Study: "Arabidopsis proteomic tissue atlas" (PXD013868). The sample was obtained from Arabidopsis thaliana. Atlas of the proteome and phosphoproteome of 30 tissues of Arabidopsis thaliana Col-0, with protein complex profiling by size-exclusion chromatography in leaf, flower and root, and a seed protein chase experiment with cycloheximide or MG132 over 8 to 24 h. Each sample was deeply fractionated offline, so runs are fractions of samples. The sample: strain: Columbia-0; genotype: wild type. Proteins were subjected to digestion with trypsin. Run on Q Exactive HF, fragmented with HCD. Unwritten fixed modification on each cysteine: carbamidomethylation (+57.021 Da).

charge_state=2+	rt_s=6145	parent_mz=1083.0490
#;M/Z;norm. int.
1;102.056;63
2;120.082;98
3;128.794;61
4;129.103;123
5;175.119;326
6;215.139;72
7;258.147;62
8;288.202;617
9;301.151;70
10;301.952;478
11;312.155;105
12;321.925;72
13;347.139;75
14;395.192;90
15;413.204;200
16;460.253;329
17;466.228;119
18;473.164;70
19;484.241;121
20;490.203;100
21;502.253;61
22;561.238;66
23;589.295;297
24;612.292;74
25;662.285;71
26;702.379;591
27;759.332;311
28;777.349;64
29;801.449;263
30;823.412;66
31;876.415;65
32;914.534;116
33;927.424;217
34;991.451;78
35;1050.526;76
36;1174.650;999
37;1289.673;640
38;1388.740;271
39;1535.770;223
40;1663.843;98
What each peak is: 175.119 is y1 +R, 288.202 is y2 +I, 460.253 is y4 +GD, 589.295 is y5 +E, 702.379 is y6 +L, 801.449 is y7 +V, 914.534 is y8 +L, 1174.650 is y10 +PY, 1289.673 is y11 +D, 1388.740 is y12 +V, 1535.770 is y13 +M(+15.99), 1663.843 is y14 +Q, 502.253 is b5, 777.349 is b7 +QM(+15.99), 876.415 is b8 +V, 991.451 is b9 +D, 823.412 is y14-H2O 2+, 312.155 is b3-H2O, 413.204 is b4-H2O, 484.241 is b5-H2O, 759.332 is b7-H2O, 102.056 is a1, 215.139 is LT internal, 301.151 is TAQ internal, 347.139 is AQM(+15.99) internal
Best candidate: ESLTAQM(+15.99)VDPYLVLEGDIR
Match probability: 99%
Mods: oxidation on M7; Theoretical neutral mass: 2164.0722 Da; Share of listed intensity explained: 78%; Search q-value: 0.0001; Order taken from the database: E1-A5, P10-Y11, G16-D17